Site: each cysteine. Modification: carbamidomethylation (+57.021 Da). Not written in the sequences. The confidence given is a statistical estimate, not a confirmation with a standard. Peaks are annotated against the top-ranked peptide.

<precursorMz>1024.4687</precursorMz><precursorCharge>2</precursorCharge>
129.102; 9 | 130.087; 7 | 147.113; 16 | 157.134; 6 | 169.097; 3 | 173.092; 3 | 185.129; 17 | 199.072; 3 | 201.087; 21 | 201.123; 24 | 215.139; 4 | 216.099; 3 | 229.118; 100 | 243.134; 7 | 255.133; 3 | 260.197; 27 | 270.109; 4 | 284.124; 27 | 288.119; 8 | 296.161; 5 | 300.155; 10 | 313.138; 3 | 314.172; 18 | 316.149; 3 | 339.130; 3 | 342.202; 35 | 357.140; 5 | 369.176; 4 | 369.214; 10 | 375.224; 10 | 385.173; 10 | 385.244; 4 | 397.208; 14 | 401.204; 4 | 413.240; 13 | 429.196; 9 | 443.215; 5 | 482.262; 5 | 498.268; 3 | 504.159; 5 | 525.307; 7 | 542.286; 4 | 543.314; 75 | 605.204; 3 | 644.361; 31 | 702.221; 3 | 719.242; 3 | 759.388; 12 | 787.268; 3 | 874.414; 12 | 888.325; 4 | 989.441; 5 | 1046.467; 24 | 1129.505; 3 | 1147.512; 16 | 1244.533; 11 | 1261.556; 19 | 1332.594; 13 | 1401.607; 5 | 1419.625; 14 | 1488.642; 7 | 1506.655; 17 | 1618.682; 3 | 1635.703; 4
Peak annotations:
* 147.113 = y1
* 260.197 = y2
* 375.224 = y3
* 543.314 = y5
* 644.361 = y6
* 759.388 = y7
* 874.414 = y8
* 989.441 = y9
* 1046.467 = y10
* 1147.512 = y11
* 1261.556 = y12
* 1332.594 = y13
* 1419.625 = y14
* 1506.655 = y15
* 1635.703 = y16
* 229.118 = b2
* 342.202 = b3
* 413.240 = b4
* 542.286 = b5
* 129.102 = y1-H2O
* 130.087 = y1-NH3
* 525.307 = y5-H2O
* 1129.505 = y11-H2O
* 1244.533 = y12-NH3
* 1401.607 = y14-H2O
* 1488.642 = y15-H2O
* 1618.682 = y16-NH3
* 201.123 = a2
* 385.244 = a4
* 157.134 = internal IA-CO
* 169.097 = internal PA
* 173.092 = internal AE-CO
* 185.129 = internal IA
* 201.087 = internal AE
* 215.139 = internal EI-CO
* 216.099 = internal NT
* 243.134 = internal EI
* 270.109 = internal AES-H2O
* 284.124 = internal PAD
* 288.119 = internal AES
* 296.161 = internal EIA-H2O
* 300.155 = internal ADI
* 314.172 = internal EIA
* 385.173 = internal DTPA
* 397.208 = internal PADI
* 401.204 = internal IAES
* 443.215 = internal EIAE
ID: VEIAESSANTGDDDTPADIK (confident)
Modified residues: none; Calculated monoisotopic mass: 2046.9229 Da; Backbone bonds with an ion: 17 of 19; Order taken from the database: V1-E2, P16-A17

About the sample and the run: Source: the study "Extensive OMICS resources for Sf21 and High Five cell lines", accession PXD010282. The study covers Spodoptera frugiperda and Trichoplusia ni. Peptides were produced with trypsin as the protease. Fragments with a clear isotope pattern were recalculated as singly charged ions.